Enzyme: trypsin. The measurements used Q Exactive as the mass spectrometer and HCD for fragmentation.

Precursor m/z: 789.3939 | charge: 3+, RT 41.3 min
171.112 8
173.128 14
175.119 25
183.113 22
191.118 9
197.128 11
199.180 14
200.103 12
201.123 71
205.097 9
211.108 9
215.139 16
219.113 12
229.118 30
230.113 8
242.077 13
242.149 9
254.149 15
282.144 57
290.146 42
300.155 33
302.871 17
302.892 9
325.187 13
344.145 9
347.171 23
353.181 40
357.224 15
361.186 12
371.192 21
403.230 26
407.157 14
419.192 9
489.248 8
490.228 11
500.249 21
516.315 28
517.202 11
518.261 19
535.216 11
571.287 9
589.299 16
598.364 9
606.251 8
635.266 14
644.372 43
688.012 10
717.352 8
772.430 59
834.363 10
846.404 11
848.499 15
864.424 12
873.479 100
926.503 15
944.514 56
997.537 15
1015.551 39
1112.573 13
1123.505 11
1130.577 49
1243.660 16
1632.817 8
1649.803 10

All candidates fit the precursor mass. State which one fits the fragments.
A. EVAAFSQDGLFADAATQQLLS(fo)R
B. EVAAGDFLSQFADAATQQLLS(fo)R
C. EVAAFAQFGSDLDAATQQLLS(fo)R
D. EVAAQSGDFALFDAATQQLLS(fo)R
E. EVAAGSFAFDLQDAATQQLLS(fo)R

The answer is C, EVAAFAQFGSDLDAATQQLLS(fo)R. Match counts for b and y ions: 14 for A, 13 for B, 20 for C, 13 for D and 13 for E.

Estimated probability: 0.90
Peak identities: 171.112 = VA internal | 175.119 = y1 | 191.118 = AF-CO internal | 200.103 = AQ internal | 201.123 = a2 | 205.097 = FG internal | 211.108 = b2-H2O | 219.113 = AF internal | 229.118 = b2 | 230.113 = TQ internal | 242.149 = QL internal | 282.144 = b3-H2O | 290.146 = y2 | 300.155 = b3 | 344.145 = DLD internal | 347.171 = FAQ internal | 353.181 = b4-H2O | 361.186 = AAFA internal | 371.192 = b4 | 403.230 = y3 | 407.157 = FGSD internal | 500.249 = b5-H2O | 516.315 = y4 | 518.261 = b5 | 571.287 = b6-H2O | 589.299 = b6 | 644.372 = y5 | 717.352 = b7 | 772.430 = y6 | 864.424 = b8 | 873.479 = y7 | 926.503 = y8-H2O | 944.514 = y8 | 997.537 = y9-H2O | 1015.551 = y9 | 1112.573 = y10-H2O | 1123.505 = b11 | 1130.577 = y10 | 1243.660 = y11 | 1649.803 = y15